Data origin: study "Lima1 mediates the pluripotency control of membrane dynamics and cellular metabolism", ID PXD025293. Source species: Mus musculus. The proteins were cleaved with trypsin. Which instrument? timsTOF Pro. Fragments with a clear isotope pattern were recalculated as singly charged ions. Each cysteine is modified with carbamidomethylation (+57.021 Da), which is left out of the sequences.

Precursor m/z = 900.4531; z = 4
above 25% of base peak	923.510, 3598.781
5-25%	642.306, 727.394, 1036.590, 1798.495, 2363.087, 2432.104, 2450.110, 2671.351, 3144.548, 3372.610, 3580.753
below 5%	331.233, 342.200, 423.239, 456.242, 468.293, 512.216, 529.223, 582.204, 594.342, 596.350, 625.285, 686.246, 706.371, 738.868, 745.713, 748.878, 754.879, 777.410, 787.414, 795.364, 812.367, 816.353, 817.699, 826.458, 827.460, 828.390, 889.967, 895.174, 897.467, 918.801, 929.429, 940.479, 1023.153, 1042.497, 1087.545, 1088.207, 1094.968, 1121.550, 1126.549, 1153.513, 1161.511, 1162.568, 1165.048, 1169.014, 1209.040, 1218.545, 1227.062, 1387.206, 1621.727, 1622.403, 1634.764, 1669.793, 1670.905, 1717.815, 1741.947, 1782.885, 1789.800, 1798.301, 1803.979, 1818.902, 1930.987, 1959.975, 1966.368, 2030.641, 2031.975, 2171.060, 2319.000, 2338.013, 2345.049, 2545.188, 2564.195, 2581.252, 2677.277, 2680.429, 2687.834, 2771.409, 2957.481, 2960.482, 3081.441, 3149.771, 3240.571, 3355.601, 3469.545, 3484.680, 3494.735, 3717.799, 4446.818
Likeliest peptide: ILDNGEWTPTLQHYLSYSEDSLLPVMQHLAK
Confidence: high
Other contenders: -
Modified residues: none | Monoisotopic mass: 3597.7814 Da | Bonds covered: 18 of 30 | Protein: G2/mitotic-specific cyclin-B1 (Ccnb1, P24860) | Residues: 352-382 | Stretches of unproven order: G5-E6, P9-Y14, L15-Y17, S18-D20, L29-K31
Interpreted peaks:
ion	m/z
y3	331.233
b3	342.200
b4	456.242
y4	468.293
y5	596.350
b6-NH3	625.285
b6	642.306
int(PVMQHL)	706.371
y6	727.394
y7	826.458
b7	828.390
y8	923.510
b8	929.429
y9	1036.590
y30^3+	1162.568
b28^2+	1634.764
y17	1930.987
b17	2031.975
b20-H2O	2345.049
b20	2363.087
b21-H2O	2432.104
b21	2450.110
b22-H2O	2545.188
y24	2771.409
y25	2957.481
y28-NH3	3240.571
y29-NH3	3355.601
y29	3372.610
parent	3598.781